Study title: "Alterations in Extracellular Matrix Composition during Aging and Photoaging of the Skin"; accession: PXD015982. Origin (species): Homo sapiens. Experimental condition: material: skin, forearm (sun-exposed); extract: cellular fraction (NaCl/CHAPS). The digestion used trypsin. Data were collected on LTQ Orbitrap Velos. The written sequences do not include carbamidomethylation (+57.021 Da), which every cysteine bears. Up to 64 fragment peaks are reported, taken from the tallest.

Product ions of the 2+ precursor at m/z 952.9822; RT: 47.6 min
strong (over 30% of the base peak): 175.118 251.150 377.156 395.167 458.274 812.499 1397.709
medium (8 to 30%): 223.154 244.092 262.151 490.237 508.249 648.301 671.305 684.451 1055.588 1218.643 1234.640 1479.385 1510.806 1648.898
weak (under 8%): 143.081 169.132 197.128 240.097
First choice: unknown
Observed mass: 1903.950 Da